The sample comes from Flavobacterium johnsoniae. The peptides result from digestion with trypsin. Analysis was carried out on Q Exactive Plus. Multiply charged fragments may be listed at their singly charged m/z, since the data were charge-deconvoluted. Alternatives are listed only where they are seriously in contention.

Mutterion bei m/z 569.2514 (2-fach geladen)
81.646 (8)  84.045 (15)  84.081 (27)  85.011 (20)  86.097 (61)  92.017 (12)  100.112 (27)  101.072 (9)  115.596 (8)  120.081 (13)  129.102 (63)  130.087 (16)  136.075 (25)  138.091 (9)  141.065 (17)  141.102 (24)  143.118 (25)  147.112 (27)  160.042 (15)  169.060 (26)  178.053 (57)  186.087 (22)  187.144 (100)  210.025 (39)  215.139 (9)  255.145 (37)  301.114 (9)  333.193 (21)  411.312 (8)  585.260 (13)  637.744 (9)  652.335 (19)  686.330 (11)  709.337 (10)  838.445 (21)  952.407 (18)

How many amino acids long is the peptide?
9 residues long.

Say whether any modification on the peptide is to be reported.
No modifications to list.

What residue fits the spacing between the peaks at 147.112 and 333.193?
The observed gap, 186.081, agrees with the residue mass of tryptophan (W), 186.079.

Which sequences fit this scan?
ANDQDNFWK
Confidence: 0.99

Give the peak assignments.
84.045,imm. Q-NH3
84.081,imm. K-NH3
101.072,imm. Q
120.081,imm. F
129.102,y(1)-H2O
130.087,y(1)-NH3
147.112,y(1)
169.060,b(2)-NH3
186.087,b(2)
301.114,b(3)
333.193,y(2)
709.337,y(5)
952.407,y(7)

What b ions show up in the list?
b2 and b3.

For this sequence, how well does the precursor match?
Theory gives m/z 569.2516; the error is then -0.4 ppm.